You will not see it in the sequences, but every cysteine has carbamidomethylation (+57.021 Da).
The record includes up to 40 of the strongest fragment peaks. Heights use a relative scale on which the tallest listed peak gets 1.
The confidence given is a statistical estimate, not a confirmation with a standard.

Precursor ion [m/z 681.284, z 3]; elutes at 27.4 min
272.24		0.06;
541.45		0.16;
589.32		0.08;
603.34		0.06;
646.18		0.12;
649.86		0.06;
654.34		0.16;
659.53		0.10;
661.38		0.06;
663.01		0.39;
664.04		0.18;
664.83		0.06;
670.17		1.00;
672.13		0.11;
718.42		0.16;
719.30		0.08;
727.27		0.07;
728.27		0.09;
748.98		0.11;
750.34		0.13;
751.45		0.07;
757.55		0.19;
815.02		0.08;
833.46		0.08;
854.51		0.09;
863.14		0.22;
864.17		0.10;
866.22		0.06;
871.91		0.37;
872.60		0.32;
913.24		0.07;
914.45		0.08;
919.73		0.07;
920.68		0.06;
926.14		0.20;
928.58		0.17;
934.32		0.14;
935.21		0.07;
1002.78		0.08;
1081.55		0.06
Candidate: WLNDNQEASLDEYNHR with a calcium ion in place of two protons (+37.947 Da) (unlocalised)
How sure: good
Taxon: Trypanosoma brucei
Neutral mass: 2040.830 Da
Assignments: 272.24 = a2, 589.32 = y4, 663.01 = b11²⁺, 718.42 = y5, 719.30 = y5 13C, 727.27 = b12²⁺, 757.55 = y12²⁺, 815.02 = y13²⁺, 833.46 = y6, 871.91 = y14²⁺, 928.58 = y15²⁺, 934.32 = b15²⁺

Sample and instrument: The sample comes from Trypanosoma brucei. The sample: material: cell lysate; treatment: affinity pull-down with TbUMSBP2 bait; extract: high-salt eluate, SDS-PAGE gel band, tryptic digest. Protease used: trypsin. The measurements used LTQ Orbitrap as the mass spectrometer and CID for fragmentation. Expect fragment mass errors of up to 0.5 m/z.